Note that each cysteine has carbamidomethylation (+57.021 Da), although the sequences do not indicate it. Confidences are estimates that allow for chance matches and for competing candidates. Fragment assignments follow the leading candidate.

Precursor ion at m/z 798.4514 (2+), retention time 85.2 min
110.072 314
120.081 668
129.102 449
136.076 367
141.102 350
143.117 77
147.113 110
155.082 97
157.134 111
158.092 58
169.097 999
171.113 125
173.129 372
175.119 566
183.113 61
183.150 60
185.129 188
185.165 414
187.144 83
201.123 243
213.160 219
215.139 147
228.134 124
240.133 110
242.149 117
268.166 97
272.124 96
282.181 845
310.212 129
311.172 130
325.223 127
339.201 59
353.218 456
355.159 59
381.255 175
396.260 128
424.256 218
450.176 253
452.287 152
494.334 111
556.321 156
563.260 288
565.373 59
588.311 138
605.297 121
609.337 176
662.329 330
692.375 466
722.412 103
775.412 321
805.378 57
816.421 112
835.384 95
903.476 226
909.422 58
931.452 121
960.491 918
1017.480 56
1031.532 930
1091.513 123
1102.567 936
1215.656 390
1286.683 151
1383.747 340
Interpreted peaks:
mz,ion
141.102,PA-CO internal
157.134,AL-CO internal
158.092,y1-NH3
169.097,PA internal
175.119,y1
185.129,AL internal
185.165,a2
213.160,b2
242.149,QI internal
282.181,LPA internal
310.212,b3
353.218,PALA internal
381.255,b4
424.256,PALAA internal
450.176,y3
494.334,b5
563.260,y4
565.373,b6
662.329,y5
692.375,y13^2+
775.412,y6
903.476,y7
960.491,y8
1031.532,y9
1102.567,y10
1215.656,y11
1286.683,y12
1383.747,y13
Candidate: VLPALAAGQIVLCDR
Confidence: 0.99
Alternatives: -
Mods: only the fixed ones
Precursor error: +1.1 ppm
Cleavages seen: 12 of 14
Residues the ladder does not order: V1-L2, C13-D14

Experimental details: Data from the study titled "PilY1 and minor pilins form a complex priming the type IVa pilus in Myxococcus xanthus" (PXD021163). In terms of species, the sample is from Myxococcus xanthus DK 1622. Sample details: strain: DK1622 derivative. Digestion protease: trypsin. Measurements were performed with Q Exactive as the instrument.